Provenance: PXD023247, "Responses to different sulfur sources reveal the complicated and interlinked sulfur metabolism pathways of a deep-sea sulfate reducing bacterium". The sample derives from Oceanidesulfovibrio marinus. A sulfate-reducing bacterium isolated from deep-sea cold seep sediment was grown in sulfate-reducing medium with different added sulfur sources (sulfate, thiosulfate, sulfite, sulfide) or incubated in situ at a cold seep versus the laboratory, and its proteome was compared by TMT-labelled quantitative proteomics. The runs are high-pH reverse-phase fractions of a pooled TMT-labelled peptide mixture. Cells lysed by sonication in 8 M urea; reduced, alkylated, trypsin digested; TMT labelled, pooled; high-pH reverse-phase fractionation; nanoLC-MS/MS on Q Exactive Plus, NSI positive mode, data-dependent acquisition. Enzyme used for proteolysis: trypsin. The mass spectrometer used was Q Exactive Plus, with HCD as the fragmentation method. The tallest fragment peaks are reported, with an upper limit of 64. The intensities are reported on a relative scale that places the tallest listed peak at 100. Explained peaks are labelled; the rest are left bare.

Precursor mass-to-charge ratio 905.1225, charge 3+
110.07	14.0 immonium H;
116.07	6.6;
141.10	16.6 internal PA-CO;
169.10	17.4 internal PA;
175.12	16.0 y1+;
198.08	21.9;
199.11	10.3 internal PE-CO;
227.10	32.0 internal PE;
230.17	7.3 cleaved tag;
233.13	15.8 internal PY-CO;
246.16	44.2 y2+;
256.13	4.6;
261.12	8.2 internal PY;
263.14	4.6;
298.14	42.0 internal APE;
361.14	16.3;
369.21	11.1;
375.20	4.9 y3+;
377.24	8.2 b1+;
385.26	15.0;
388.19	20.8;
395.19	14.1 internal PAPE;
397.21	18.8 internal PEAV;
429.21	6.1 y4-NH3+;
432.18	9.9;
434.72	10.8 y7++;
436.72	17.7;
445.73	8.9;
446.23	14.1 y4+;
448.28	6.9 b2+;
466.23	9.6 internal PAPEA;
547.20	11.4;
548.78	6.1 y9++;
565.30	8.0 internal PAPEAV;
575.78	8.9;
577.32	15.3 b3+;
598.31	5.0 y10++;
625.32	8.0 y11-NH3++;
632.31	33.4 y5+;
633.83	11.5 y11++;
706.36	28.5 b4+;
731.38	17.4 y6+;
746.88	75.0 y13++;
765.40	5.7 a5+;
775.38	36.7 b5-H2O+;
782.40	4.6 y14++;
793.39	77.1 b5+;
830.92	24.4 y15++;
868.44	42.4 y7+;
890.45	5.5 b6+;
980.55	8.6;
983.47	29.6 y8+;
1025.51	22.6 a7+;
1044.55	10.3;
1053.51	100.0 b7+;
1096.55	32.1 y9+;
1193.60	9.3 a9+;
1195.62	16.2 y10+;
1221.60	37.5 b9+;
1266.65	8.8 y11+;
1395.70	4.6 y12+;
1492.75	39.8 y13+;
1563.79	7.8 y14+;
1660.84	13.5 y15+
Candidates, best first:
- (+229.16)-FAEESPYPAPEAVLDHVWAEAR - 99%
Monoisotopic mass: 2712.3387 Da | Backbone bonds with an ion: 21 of 21 | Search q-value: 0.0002 | Residues the ladder does not order: none